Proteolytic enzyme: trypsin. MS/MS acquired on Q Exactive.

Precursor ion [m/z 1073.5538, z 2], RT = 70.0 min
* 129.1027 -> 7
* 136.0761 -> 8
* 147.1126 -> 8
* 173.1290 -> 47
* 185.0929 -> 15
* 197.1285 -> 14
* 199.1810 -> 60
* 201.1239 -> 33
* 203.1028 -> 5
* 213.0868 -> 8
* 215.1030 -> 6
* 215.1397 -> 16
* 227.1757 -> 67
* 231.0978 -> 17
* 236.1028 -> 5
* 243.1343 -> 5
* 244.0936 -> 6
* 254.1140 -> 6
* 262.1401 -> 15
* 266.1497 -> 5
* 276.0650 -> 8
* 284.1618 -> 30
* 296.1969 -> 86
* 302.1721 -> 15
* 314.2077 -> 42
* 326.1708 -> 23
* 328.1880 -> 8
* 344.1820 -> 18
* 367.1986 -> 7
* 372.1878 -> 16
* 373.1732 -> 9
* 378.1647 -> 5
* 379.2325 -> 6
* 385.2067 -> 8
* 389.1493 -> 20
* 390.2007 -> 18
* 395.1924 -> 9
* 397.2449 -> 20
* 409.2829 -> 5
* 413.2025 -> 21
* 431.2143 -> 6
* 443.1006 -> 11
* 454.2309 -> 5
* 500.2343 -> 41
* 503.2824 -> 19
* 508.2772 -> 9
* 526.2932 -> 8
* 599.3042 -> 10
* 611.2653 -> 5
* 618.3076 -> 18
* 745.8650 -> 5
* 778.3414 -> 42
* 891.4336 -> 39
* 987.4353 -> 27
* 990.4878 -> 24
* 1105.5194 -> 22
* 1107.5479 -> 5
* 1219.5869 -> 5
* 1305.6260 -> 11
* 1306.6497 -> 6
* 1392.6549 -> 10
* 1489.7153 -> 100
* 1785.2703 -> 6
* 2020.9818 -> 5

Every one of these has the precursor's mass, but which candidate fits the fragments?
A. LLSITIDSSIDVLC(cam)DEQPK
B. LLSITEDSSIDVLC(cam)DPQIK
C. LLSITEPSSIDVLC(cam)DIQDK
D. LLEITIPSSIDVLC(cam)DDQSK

C - LLSITEPSSIDVLC(cam)DIQDK.

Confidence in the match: 0.99
Assignments: 1489.72 is y13; 296.20 is b3-H2O; 227.18 is b2; 199.18 is a2; 173.13 is LS-CO internal; 778.34 is y6; 314.21 is b3; 500.23 is PSSID internal; 891.43 is y7; 201.12 is LS internal; 284.16 is SIT-H2O internal; 990.49 is y8; 326.17 is ITE-H2O internal; 1105.52 is y9; 389.15 is LC(cam)D internal; 503.28 is y4; 344.18 is ITE internal; 618.31 is y5; 390.20 is y3; 231.10 is TE internal; 215.14 is IT internal; 372.19 is y3-H2O; 185.09 is PS internal; 262.14 is y2; 302.17 is SIT internal; 197.13 is IT-H2O internal; 1305.63 is y11; 599.30 is PSSIDV internal; 1392.65 is y12; 373.17 is y3-NH3; 276.07 is C(cam)D internal; 213.09 is TE-H2O internal; 147.11 is y1; 385.21 is PSSI internal; 328.19 is IDV internal; 129.10 is y1-H2O; 244.09 is QD internal; 431.21 is SITE internal; 215.10 is DV internal; 203.10 is TE-CO internal; 409.28 is b4-H2O